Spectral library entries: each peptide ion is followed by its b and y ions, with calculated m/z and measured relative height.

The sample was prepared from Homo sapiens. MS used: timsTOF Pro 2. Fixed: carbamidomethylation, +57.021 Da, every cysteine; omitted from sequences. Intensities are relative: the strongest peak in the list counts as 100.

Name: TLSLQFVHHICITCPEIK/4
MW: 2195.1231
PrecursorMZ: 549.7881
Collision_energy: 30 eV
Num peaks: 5
260.197 63 y2
486.292 100 y4
753.881 54 y12²⁺
860.455 28 y7
1133.569 38 y9

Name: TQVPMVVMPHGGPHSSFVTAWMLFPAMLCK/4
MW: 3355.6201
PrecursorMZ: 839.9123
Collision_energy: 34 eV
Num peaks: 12
230.114 41 b2
329.182 47 b3
420.228 45 y3
656.344 33 b6
719.358 100 y6
866.426 34 y7
944.962 36 y16²⁺
979.510 58 y8
1031.006 24 b20²⁺
1110.551 26 y9
1124.046 34 b21²⁺
1296.630 38 y10

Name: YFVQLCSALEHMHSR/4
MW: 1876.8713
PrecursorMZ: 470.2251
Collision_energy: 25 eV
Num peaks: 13
334.158 44 y5²⁺
399.210 37 y3
410.207 53 b3
490.740 45 y8²⁺
530.250 37 y4
534.256 100 y9²⁺
538.266 47 b4
614.271 43 y10²⁺
651.350 17 b5
667.309 38 y5
734.843 35 y12²⁺
796.352 41 y6
909.436 13 y7

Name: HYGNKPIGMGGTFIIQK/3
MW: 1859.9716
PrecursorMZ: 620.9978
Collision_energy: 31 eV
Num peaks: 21
301.130 34 b2
358.151 39 b3
388.255 38 y3
405.716 100 b7²⁺
472.194 16 b4
499.747 66 b9²⁺
501.340 22 y4
526.284 67 y10²⁺
556.769 64 b11²⁺
600.289 54 b5
607.293 9 b12²⁺
680.827 40 b13²⁺
737.369 75 b14²⁺
752.421 54 y14²⁺
780.932 59 y15²⁺
862.464 69 y16²⁺
863.499 26 y8
994.539 30 y9
998.488 49 b9
1051.560 27 y10
1261.697 23 y12

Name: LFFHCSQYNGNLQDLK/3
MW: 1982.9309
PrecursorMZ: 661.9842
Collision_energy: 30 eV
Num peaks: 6
616.366 100 y5
705.318 53 b5
741.335 92 b12²⁺
792.350 31 b6
901.474 49 y8
920.408 46 b7

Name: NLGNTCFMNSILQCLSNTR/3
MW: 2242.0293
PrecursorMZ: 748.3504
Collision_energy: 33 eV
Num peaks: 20
228.134 96 b2
399.199 24 b4
477.242 77 y4
496.253 79 y8²⁺
590.326 68 y5
596.311 70 y10²⁺
660.277 74 b6
750.356 67 y6
807.345 35 b7
872.402 53 y14²⁺
878.415 89 y7
938.386 85 b8
979.948 100 y16²⁺
991.499 49 y8
1008.458 15 y17²⁺
1052.429 85 b9
1104.583 32 y9
1139.461 17 b10
1305.658 47 y11
1365.629 63 b12

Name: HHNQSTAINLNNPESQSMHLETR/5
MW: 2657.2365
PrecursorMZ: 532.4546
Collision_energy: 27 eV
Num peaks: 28
259.117 73 b4²⁺
276.167 68 y2
388.675 61 b7²⁺
389.168 49 b3
405.209 43 y3
437.216 83 y7²⁺
445.217 100 b8²⁺
501.245 34 y8²⁺
502.239 72 b9²⁺
517.227 72 b4
518.293 16 y4
544.761 88 y9²⁺
558.781 74 b10²⁺
615.802 52 b11²⁺
655.352 24 y5
657.809 84 y11²⁺
705.306 47 b6
721.350 34 b13²⁺
771.852 73 y13²⁺
776.343 41 b7
786.393 23 y6
828.394 34 y14²⁺
873.425 55 y7
889.427 35 b8
1001.483 71 y8
1003.470 53 b9
1088.515 45 y9
1217.558 28 y10

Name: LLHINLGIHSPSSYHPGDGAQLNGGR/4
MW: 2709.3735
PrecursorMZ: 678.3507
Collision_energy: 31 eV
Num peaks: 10
364.234 79 b3
516.289 53 y5
521.257 100 y11²⁺
591.361 36 b5
685.383 68 b13²⁺
761.467 52 b7
850.393 36 y17²⁺
918.922 7 y18²⁺
944.454 40 y10
1041.507 38 y11